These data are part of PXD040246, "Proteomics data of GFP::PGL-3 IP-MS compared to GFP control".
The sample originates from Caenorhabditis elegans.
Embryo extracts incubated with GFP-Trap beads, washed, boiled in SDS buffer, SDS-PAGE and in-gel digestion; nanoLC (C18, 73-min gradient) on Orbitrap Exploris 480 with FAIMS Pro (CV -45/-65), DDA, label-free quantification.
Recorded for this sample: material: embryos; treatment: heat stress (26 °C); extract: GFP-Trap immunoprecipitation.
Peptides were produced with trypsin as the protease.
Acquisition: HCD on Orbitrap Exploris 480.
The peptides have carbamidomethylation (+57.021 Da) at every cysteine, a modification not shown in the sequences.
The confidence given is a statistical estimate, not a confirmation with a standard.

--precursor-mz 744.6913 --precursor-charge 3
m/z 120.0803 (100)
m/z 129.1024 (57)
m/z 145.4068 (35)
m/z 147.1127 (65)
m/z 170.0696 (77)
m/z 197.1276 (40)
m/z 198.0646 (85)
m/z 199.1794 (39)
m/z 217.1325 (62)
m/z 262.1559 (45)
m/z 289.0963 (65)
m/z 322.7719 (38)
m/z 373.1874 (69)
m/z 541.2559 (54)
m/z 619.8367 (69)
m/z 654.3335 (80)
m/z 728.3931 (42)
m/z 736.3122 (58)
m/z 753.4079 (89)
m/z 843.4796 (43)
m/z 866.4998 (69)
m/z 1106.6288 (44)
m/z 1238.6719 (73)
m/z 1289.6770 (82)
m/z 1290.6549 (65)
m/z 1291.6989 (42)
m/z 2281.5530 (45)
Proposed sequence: CQITTCTEPFQIVLCHPK (90%)
Precursor error: -0.7 ppm
Matched intensity: 48%
Bond coverage: 7 of 17
From protein: Tudor domain-containing protein (CELE_F32E10.5, Q19971)
Residues: 220-237
Protein's organism: Caenorhabditis elegans
Observed mass: 2231.052 Da
Order not shown by the fragments: C1-Q2, I3-E8, P9-Q11, C15-P17
Identified fragments: immonium F 120.08; y1-H2O 129.10; y1 147.11; b2 289.10; internal-PFQ 373.19; y4 541.26; y10++ 619.84; y5 654.33; y6 753.41; y7 866.50; y10 1238.67